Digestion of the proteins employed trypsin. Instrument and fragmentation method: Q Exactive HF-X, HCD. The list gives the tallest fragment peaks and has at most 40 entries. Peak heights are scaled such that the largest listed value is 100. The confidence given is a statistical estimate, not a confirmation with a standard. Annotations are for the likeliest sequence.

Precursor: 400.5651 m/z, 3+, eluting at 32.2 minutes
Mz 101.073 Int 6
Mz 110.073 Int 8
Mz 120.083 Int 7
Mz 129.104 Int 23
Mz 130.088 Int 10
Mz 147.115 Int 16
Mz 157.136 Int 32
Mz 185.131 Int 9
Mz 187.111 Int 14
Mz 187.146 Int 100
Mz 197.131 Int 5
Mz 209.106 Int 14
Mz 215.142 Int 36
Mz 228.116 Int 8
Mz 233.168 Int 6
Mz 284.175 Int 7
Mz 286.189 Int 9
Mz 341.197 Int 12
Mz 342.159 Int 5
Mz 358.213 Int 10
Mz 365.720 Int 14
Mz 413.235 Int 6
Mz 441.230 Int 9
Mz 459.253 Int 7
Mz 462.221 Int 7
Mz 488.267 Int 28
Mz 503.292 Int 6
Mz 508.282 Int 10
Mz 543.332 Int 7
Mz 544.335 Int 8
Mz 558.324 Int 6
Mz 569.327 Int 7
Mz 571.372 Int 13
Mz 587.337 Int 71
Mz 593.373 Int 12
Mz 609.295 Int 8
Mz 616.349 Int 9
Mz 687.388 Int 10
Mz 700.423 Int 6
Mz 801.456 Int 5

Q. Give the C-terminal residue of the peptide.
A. K, lysine.

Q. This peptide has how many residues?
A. The peptide is 11 residues long.

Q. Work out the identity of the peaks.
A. 147.115 (y1+), 358.213 (y3+), 801.456 (y7+), 508.282 (y9++), 185.131 (b2+), 129.104 (y1-H2O+), 130.088 (y1-NH3+), 157.136 (a2+)

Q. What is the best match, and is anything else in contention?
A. ALDVDKVTPNK (firm, 99%)
Probably mixed in: TLVFGHK (2+), giving 215.142 (b2+), 284.175 (y2+), 341.197 (y3+), 488.267 (y4+), 587.337 (y5+), 700.423 (y6+)